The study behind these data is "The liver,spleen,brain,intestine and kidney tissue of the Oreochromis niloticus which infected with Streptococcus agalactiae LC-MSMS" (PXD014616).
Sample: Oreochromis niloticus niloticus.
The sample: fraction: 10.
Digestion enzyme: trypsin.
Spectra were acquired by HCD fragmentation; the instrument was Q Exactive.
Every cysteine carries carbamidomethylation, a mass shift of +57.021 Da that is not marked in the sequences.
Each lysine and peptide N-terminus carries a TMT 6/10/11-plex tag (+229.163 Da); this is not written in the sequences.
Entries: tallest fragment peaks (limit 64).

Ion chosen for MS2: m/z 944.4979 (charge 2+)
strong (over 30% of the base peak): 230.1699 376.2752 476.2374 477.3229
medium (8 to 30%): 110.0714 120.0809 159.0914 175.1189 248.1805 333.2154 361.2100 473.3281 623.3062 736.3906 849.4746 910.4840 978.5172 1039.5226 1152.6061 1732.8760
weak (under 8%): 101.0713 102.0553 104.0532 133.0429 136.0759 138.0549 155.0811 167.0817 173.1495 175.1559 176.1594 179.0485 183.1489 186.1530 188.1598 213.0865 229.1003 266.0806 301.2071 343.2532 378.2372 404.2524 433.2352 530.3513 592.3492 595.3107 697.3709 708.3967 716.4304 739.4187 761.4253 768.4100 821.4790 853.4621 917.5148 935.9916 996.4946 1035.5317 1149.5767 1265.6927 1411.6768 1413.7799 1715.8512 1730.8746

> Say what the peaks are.
376.2752  y1
477.3229  y2
592.3492  y3
739.4187  y4
853.4621  y5
910.4840  y6
1039.5226  y7
1152.6061  y8
1265.6927  y9
361.2100  b1
476.2374  b2
623.3062  b3
736.3906  b4
849.4746  b5
978.5172  b6
1035.5317  b7
1149.5767  b8
1411.6768  b10
333.2154  a1
595.3107  a3
708.3967  a4
821.4790  a5
935.9916  parent-NH3²⁺
102.0553  Imm-E
104.0532  Imm-M
120.0809  Imm-F
230.1699  intact tag

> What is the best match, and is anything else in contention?
MDFLLEGNFDTK
How sure: 0.99

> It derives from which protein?
Biotinidase (BTD, A0A669BZZ3), residues 521 to 532 (not unique: other genes encoding it, 3).

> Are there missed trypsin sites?
None present.